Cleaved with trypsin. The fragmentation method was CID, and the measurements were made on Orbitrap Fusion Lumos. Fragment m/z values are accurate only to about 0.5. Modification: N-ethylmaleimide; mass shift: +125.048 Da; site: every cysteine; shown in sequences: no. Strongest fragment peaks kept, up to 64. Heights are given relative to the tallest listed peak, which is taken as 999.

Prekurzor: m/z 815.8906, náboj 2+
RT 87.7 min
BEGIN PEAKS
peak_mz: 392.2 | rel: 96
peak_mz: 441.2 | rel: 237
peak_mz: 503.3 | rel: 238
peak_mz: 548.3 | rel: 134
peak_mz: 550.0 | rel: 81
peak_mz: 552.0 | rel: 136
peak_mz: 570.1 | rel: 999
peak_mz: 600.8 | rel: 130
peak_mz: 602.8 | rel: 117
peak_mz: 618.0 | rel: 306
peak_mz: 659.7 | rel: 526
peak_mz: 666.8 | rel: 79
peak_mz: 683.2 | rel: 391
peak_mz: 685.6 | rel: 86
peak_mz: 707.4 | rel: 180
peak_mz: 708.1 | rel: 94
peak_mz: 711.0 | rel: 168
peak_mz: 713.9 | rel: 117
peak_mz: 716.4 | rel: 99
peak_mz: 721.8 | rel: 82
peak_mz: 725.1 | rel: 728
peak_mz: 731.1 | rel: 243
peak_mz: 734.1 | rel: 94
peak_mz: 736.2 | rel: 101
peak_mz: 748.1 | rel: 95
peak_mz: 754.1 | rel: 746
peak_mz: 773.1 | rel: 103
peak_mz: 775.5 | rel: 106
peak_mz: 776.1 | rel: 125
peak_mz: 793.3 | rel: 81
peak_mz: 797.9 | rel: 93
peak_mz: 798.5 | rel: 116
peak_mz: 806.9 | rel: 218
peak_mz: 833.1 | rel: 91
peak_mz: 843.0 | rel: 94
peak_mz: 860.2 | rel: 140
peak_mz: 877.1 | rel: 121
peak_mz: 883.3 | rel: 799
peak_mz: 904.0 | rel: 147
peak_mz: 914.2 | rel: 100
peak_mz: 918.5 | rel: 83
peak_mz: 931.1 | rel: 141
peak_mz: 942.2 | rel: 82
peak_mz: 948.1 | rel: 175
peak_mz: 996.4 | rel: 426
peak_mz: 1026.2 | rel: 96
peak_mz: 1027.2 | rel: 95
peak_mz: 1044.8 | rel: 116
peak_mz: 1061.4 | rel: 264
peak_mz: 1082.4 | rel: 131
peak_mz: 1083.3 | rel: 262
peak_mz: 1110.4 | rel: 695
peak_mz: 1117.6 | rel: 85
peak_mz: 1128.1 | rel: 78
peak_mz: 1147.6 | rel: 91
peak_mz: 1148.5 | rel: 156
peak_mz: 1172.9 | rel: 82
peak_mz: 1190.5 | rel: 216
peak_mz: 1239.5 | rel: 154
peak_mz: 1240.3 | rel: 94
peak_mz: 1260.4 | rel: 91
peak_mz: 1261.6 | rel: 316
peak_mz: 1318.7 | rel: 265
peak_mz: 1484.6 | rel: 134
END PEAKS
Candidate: YGGNENLEAIEFFK, 99%
PTMs: none
Chemical formula: C75H107N17O24
Calculated monoisotopic mass: 1629.7675 Da
Precursor error: -0.5 ppm
Backbone bonds with an ion: 9 of 13
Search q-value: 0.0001
Precursor neutral mass: 1629.767 Da
Order not shown by the fragments: Y1-N4
What each peak is: 441.2: y(3)+, 570.1: y(4)+, 618.0: b(6)-NH3+, 683.2: y(5)+, 731.1: b(7)-NH3+, 748.1: b(7)+, 754.1: y(6)+, 806.9: prec-H2O++, 860.2: b(8)-NH3+, 877.1: b(8)+, 883.3: y(7)+, 996.4: y(8)+, 1061.4: b(10)+, 1110.4: y(9)+, 1239.5: y(10)+, 1240.3: y(10)+ isotope, 1484.6: b(13)+